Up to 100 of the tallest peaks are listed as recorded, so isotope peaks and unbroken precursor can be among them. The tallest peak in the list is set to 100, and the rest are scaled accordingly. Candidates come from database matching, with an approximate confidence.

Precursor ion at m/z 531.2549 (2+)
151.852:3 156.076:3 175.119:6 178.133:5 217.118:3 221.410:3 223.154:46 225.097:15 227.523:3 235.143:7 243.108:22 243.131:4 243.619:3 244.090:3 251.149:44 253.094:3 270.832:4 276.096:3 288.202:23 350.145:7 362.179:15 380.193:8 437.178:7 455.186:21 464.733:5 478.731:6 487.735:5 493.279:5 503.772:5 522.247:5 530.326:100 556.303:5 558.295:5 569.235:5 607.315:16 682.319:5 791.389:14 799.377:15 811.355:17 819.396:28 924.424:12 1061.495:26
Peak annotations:
- y2 +HS, 243.11
- y4 +PD, 455.19
- y5 +N, 569.24
- y6 +I, 682.32
- y7 +E, 811.36
- y8 +L, 924.42
- b2 +HL, 251.15
- b3 +E, 380.19
- b4 +I, 493.28
- b5 +N, 607.32
- b7 +PD, 819.40
- b8 2+ +H, 478.73
- y2-H2O, 225.10
- y4-H2O, 437.18
- b3-H2O, 362.18
- a2, 223.15
- parent-H2O 2+, 522.25
- parent, 1061.50
- internal LE, 243.13
- internal DH, 253.09
- internal PDH, 350.15
ID: HLEINPDHS 0.99
Mods: none; Theoretical neutral mass: 1060.4938 Da; Precursor error: +1.4 ppm; Bond coverage: 7 of 8; Order not fixed by the main ion series: P6-D7

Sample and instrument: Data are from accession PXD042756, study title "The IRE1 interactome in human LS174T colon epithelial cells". Species of origin: Homo sapiens. Conditions of this sample: strain: LS174T; material: colon epithelial cell line. The protease used was trypsin. Run on Q Exactive. Fragment m/z values are singly charged equivalents where a charge could be assigned, and as recorded otherwise.